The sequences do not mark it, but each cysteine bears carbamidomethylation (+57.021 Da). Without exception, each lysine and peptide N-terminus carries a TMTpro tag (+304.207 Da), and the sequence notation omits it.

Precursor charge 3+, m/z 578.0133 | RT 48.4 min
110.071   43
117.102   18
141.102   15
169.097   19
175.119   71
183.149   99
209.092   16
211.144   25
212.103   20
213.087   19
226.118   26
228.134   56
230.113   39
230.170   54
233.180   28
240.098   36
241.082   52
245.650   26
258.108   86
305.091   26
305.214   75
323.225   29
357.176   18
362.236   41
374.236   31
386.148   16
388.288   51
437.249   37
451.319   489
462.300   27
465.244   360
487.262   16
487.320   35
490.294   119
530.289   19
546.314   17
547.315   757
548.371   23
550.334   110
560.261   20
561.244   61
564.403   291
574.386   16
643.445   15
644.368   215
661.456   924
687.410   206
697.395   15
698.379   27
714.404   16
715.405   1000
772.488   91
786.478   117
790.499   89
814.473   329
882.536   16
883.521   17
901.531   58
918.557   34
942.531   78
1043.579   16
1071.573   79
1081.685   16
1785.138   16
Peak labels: 451.32 [y1]; 564.40 [y2]; 661.46 [y3]; 790.50 [y4]; 918.56 [y5]; 362.24 [b1]; 490.29 [b2]; 547.32 [b3]; 644.37 [b4]; 715.41 [b5]; 814.47 [b6]; 942.53 [b7]; 1071.57 [b8]; 643.45 [y3-H2O]; 772.49 [y4-H2O]; 901.53 [y5-NH3]; 530.29 [b3-NH3]; 697.40 [b5-H2O]; 698.38 [b5-NH3]; 462.30 [a2]; 687.41 [a5]; 786.48 [a6]; 1043.58 [a8]; 141.10 [internal PA-CO]; 169.10 [internal PA]; 183.15 [internal PL-CO]; 211.14 [internal PL]; 226.12 [internal GPA]; 228.13 [internal VQ]; 230.11 [internal QE-CO]; 240.10 [internal QE-H2O]; 258.11 [internal QE]; 357.18 [internal VQE]; 305.21 [whole tag]
Ranking:
- GQGPAVQEPLK [confident]
Elemental formula: C65[13C]14H132N16[15N]4O22; Precursor mass error: +0.3 ppm; Explained intensity: 81%; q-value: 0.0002; Protein match: Microtubule-associated protein 6 (Map6, Q63560); Species: Rattus norvegicus; Observed mass: 1731.018 Da

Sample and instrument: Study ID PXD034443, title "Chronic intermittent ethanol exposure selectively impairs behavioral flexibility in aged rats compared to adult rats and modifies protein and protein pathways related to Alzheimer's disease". The biological material was derived from Rattus norvegicus. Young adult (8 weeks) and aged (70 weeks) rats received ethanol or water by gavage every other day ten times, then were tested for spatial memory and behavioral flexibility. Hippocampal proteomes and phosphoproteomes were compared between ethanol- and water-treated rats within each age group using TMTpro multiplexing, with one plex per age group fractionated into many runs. Conditions of this sample: material: hippocampus; time: young adult (8 weeks old at start); tmt mix: ethanol gavage and water gavage rats; fraction: 24. The proteins underwent trypsin digestion. Note that the instrument was Q Exactive HF.